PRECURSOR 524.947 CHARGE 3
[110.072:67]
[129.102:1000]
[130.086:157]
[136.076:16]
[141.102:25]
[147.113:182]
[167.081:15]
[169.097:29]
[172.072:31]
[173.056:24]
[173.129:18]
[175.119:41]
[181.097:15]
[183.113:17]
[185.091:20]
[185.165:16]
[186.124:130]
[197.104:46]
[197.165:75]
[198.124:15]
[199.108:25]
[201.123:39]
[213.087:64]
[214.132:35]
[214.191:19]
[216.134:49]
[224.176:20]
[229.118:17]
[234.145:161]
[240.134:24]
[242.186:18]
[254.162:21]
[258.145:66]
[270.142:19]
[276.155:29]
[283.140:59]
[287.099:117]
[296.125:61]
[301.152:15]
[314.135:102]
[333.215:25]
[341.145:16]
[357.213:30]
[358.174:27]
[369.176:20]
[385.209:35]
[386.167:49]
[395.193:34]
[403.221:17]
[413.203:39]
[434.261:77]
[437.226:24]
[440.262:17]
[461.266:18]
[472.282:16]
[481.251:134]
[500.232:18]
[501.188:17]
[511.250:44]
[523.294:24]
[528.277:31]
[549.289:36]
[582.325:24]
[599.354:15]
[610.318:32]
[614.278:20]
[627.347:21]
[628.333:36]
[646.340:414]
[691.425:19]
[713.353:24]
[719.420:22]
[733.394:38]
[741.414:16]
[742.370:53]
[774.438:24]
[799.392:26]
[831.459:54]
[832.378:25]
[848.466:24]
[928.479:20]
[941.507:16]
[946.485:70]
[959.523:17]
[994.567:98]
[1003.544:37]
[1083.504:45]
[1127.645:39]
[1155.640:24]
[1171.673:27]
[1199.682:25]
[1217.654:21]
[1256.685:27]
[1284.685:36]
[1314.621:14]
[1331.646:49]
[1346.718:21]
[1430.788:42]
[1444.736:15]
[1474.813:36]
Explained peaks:
147.113	y1
234.145	y2
333.215	y3
434.261	y4
549.289	y5
646.340	y6
774.438	y7
831.459	y8
946.485	y9
1331.646	y13
1444.736	y14
242.186	b2
357.213	b3
528.277	b5
627.347	b6
742.370	b7
799.392	b8
129.102	y1-H2O
130.086	y1-NH3
216.134	y2-H2O
628.333	y6-H2O
928.479	y9-H2O
1314.621	y13-NH3
224.176	b2-H2O
199.108	b4-NH3++
511.250	b5-NH3
610.318	b6-NH3
214.191	a2
599.354	a6
287.099	internal-N[+0.9840]GN
296.125	internal-PDT-H2O
301.152	internal-DGK
314.135	internal-PDT
386.167	internal-N[+0.9840]GNV
413.203	internal-PDTV
500.232	internal-PDTVS
Peptide: KIN[+0.9840]GNVDGKPDTVSK (prob. 98%)
Mods: deamidation on N3 | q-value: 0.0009

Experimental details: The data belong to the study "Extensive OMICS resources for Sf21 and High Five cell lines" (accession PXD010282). Species listed for the study: Spodoptera frugiperda and Trichoplusia ni. Recorded for this sample: strain: Sf21; material: cells; extract: tryptic peptides, high pH reversed-phase prefractionated; method: MaxQuant Andromeda peak list, HCD FTMS. Proteolysis was carried out with trypsin. Processing: isotope clusters collapsed and converted to charge 1; other peaks left as measured.